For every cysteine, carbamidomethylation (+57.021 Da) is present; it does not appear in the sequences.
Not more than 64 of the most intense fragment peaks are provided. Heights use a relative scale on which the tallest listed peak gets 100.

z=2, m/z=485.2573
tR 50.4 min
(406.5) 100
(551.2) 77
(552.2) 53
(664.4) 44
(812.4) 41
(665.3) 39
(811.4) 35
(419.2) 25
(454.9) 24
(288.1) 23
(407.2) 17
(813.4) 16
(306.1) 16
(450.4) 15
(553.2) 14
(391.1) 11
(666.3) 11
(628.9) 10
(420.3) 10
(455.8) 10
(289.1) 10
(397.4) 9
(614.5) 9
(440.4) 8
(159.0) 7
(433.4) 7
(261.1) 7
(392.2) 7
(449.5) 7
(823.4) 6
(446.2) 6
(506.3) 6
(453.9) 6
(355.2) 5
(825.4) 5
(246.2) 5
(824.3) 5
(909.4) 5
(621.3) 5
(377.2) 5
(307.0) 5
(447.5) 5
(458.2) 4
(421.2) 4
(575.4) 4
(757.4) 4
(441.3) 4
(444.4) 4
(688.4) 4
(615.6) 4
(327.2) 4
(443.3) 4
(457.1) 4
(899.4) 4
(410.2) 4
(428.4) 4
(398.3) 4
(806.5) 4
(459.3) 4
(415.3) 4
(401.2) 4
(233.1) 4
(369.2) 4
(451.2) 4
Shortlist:
#1 ASFLSSMVK (confidence 99%)
Mods: none
Calculated mass: 968.5001 Da
Mass error: -0.1 ppm
Cleavages seen: 7 of 8
Observed mass: 968.500 Da
Residues the ladder does not order: A1-S2
Labelled peaks:
- b2+, 159.0
- y2+, 246.2
- b3-H2O+, 288.1
- b3+, 306.1
- y3+, 377.2
- y7-H2O++, 397.4
- b4-H2O+, 401.2
- y7++, 406.5
- b4+, 419.2
- y4-H2O+, 446.2
- b5+, 506.3
- y5+, 551.2
- y6+, 664.4
- y7+, 811.4
- b8+, 823.4

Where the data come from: Sample details: organism: Mus musculus gut microbiota; material: stool; treatment: 15N-labelled diet; mixture: labelled sample plus unlabelled day 0 reference. The protein sample was treated with trypsin for digestion. The instrument was LTQ Orbitrap Elite, and the fragmentation method was CID. Low-resolution MS/MS; allow 0.5 m/z on fragment masses.